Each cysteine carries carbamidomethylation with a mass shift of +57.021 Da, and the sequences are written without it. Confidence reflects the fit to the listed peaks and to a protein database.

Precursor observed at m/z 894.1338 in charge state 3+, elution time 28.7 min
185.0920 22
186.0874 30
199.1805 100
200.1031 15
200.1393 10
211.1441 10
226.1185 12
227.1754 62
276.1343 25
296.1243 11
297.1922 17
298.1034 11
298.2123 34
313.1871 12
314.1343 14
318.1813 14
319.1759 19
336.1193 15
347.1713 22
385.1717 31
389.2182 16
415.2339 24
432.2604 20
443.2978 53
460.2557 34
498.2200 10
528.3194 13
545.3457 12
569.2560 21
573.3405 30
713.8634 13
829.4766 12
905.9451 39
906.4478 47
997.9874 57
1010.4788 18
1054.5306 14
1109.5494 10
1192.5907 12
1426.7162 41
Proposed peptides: {"LIAAGFLPSPSEAPQENESGIEPAKK": "90%"}
Modified residues: none
Monoisotopic mass: 2679.3756 Da
Intensity explained: 81%
Bonds covered: 8 of 25
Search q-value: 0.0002
Taxon: Vibrio anguillarum
Precursor neutral mass: 2679.380 Da
Peak labels: 199.1805 a(2) | 227.1754 b(2) | 997.9874 y(19)++ | 443.2978 y(4) | 906.4478 y(17)++ isotope | 1426.7162 y(13) | 905.9451 y(17)++ | 298.2123 b(3) | 385.1717 int(PSEA) | 573.3405 b(6) | 276.1343 int(AGF) | 415.2339 int(GFLP) | 185.0920 int(PS) | 347.1713 int(AAGF) | 569.2560 int(PSPSEA) | 297.1922 int(PAK) | 389.2182 int(AGFL) | 200.1031 int(AAG) | 314.1343 int(PSE) | 318.1813 int(GFL) | 1054.5306 y(20)++ | 713.8634 y(13)++ | 545.3457 a(6) | 829.4766 y(8) | 313.1871 int(IAAG) | 226.1185 int(PQ) | 296.1243 int(PSE-H2O) | 498.2200 int(PSPSE) | 211.1441 int(LP) | 200.1393 int(AK)

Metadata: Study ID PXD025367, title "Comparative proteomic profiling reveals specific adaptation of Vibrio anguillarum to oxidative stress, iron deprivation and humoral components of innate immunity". The analysed material came from Vibrio anguillarum. Proteolysis: trypsin. Fragment spectra were generated by HCD and measured on Q Exactive.